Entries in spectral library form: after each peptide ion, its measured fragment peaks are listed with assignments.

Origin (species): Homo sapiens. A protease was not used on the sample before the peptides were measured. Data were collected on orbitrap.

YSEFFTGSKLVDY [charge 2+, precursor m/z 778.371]
110.071: 0.04
119.049: 0.04
120.081: 0.44 "imm. F"
129.102: 0.18
136.076: 1.00 "imm. Y"
165.055: 0.08
169.134: 0.05
171.077: 0.03
182.082: 0.26 "y1"
187.144: 0.06
191.088: 0.03
196.927: 0.03
223.109: 0.08 "a2"
233.093: 0.13 "b2-H2O"
249.124: 0.08 "int. FT"
251.103: 0.21 "b2"
265.118: 0.10
273.163: 0.03
279.098: 0.06 "y2-H2O"
283.143: 0.26
284.807: 0.03
286.101: 0.04
297.109: 0.19 "y2"
304.115: 0.03
304.389: 0.04
312.144: 0.15
362.134: 0.20 "b3-H2O"
380.145: 0.06 "b3"
398.175: 0.03
440.174: 0.04
467.184: 0.08
485.321: 0.04
487.292: 0.06
570.221: 0.05
609.221: 0.05
621.273: 0.19
646.283: 0.05
781.418: 0.06 "y7"
882.445: 0.05 "y8"
1476.053: 0.07
Match confidence: 0.99